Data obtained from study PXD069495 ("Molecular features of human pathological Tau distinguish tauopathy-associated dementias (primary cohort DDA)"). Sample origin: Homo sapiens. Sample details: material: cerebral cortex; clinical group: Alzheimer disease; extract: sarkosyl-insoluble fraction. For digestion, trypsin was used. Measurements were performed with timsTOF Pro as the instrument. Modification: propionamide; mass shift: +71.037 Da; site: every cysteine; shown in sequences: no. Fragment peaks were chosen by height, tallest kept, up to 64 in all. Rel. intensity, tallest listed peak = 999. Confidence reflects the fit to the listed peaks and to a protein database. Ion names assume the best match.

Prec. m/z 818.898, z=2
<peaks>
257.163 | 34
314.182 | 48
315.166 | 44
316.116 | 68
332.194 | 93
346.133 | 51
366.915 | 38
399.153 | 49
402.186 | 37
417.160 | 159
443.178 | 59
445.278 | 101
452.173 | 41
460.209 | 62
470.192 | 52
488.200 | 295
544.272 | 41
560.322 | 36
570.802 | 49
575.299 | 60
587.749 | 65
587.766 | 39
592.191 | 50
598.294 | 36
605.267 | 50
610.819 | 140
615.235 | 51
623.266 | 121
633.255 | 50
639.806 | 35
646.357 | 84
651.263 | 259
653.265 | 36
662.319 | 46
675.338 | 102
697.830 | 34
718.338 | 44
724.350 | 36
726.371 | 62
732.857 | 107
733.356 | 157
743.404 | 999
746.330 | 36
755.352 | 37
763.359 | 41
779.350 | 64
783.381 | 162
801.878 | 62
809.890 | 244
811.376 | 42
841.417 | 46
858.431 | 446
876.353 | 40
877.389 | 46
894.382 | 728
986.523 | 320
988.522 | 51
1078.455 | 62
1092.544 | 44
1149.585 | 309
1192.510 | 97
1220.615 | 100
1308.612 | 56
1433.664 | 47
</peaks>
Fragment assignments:
m/z 332.194: y3 +QGK
m/z 445.278: y4 +L
m/z 646.357: y6 +SN
m/z 743.404: y7 +P
m/z 858.431: y8 +D
m/z 986.523: y9 +K
m/z 1149.585: y10 +Y
m/z 575.299: y10²⁺
m/z 1220.615: y11 +A
m/z 610.819: y11²⁺
m/z 675.338: y12²⁺ +E
m/z 732.857: y13²⁺ +D
m/z 783.381: y14²⁺ +T
m/z 417.160: b4
m/z 488.200: b5 +A
m/z 651.263: b6 +Y
m/z 779.350: b7 +K
m/z 894.382: b8 +D
m/z 1078.455: b10 +PS
m/z 1192.510: b11 +N
m/z 1433.664: b13 +LQ
m/z 314.182: y3-H2O
m/z 315.166: y3-NH3
m/z 726.371: y7-NH3
m/z 841.417: y8-NH3
m/z 724.350: y13-NH3²⁺
m/z 399.153: b4-H2O
m/z 470.192: b5-H2O
m/z 633.255: b6-H2O
m/z 587.749: b11-H2O²⁺
m/z 623.266: a6
m/z 809.890: precursor-H2O²⁺
m/z 316.116: int DEA
m/z 733.356: y13²⁺ M+1
Likeliest peptide: ATDEAYKDPSNLQGK
Estimated confidence: 0.99
Competing matches: none in contention
Modified residues: none | Formula: C69H109N19O27 | Monoisotopic mass: 1635.7740 Da | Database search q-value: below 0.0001 | Protein: Spectrin alpha chain, non-erythrocytic 1 (SPTAN1, Q13813) | Location: 596-610 | Peptide ends: one end was not made by the enzyme